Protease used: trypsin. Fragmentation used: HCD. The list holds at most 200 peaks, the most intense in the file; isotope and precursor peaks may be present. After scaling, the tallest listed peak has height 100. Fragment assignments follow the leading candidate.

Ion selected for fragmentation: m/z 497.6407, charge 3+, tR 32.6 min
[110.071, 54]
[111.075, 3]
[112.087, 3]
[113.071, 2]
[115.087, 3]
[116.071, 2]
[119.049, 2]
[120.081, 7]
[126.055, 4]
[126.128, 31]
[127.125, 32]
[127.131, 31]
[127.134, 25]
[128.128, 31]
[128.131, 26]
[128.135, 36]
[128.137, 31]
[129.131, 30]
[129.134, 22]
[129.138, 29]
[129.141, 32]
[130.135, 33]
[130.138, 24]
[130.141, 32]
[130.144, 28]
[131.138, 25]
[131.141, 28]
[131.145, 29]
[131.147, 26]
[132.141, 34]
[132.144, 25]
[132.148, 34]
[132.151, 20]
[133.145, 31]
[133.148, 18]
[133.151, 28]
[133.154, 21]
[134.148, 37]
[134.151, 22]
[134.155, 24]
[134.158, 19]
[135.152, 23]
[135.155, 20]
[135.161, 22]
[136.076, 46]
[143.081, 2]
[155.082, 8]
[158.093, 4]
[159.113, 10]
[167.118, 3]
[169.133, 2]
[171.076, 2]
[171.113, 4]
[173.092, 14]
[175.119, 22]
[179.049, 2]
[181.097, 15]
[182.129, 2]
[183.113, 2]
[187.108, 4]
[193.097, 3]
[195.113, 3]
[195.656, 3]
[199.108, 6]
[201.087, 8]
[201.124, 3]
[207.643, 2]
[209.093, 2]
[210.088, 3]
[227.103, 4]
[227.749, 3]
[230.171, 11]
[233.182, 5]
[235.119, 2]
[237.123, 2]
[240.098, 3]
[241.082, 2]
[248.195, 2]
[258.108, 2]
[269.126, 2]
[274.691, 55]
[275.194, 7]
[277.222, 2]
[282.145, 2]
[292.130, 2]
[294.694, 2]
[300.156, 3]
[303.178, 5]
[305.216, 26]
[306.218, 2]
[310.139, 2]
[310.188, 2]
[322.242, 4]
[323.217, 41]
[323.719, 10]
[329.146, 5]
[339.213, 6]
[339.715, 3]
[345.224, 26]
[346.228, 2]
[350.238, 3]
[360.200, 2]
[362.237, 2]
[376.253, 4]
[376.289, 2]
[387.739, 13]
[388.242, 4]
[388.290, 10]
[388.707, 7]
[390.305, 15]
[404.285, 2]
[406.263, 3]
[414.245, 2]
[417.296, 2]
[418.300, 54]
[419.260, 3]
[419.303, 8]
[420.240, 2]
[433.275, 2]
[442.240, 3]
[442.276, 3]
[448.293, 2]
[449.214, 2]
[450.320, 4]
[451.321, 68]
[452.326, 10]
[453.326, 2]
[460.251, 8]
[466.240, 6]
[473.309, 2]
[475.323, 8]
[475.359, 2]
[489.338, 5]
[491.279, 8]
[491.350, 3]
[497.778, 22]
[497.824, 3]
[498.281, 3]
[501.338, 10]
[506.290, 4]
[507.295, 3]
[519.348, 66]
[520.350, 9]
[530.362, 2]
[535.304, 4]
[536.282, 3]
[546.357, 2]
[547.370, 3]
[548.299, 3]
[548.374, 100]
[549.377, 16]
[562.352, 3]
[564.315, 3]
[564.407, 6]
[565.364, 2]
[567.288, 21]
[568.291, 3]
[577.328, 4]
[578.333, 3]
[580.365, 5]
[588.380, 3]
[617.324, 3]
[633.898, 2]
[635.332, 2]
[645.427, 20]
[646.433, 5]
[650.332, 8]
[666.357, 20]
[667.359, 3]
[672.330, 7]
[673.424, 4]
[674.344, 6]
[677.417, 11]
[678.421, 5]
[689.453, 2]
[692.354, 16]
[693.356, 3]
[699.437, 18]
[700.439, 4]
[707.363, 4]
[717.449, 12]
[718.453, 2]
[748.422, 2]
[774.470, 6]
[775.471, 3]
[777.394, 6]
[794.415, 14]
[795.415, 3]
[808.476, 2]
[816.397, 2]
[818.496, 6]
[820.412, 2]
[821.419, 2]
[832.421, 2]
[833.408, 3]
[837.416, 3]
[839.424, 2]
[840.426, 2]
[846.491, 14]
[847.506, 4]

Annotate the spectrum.
y1 +K[TMTpro] at 451.321; y2 +P at 548.374; y2^2+ at 274.691; y3 +P at 645.427; y3^2+ at 323.217; y4 +E at 774.470; y4^2+ at 387.739; b1 +[TMTpro]-I at 418.300; b2 +T at 519.348; b4 +PT at 717.449; b5 +E at 846.491; y2-H2O at 530.362; b2-H2O at 501.338; b4-H2O at 699.437; a1 at 390.305; a2 at 491.350; a4 at 689.453; a5 at 818.496; internal PP-CO at 167.118; internal TP-CO at 171.113; internal TP-H2O at 181.097; internal PP at 195.113; internal TP at 199.108; internal EP-H2O at 209.093; internal EP at 227.103; internal TPT-H2O at 282.145; internal TPT at 300.156; whole tag at 305.216; reporter at 126.128; reporter at 127.125; reporter at 127.131; reporter at 127.134; reporter at 128.128; reporter at 128.131; reporter at 128.135; reporter at 128.137; reporter at 129.131; reporter at 129.134; reporter at 129.138; reporter at 129.141; reporter at 130.135; reporter at 130.138; reporter at 130.141; reporter at 130.144; reporter at 131.138; reporter at 131.141; reporter at 131.145; reporter at 131.147; reporter at 132.141; reporter at 132.144; reporter at 132.148; reporter at 132.151; reporter at 133.145; reporter at 133.148; reporter at 133.151; reporter at 133.154; reporter at 134.148; reporter at 134.151; reporter at 134.155; reporter at 134.158; reporter at 135.152; reporter at 135.155; reporter at 135.161; y2^2+ isotope at 275.194; whole tag isotope at 306.218; y3^2+ isotope at 323.719; y4^2+ isotope at 388.242; b1 isotope at 419.303; y1 isotope at 452.326; y1 2nd isotope at 453.326; b2 isotope at 520.350; y2 isotope at 549.377; y3 isotope at 646.433; b4-H2O isotope at 700.439; b4 isotope at 718.453; y4 isotope at 775.471

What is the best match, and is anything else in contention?
[TMTpro]-ITPTEPPK[TMTpro], probability 98%

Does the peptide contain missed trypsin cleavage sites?
The peptide contains none.

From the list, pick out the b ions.
b1, b2, b4 and b5.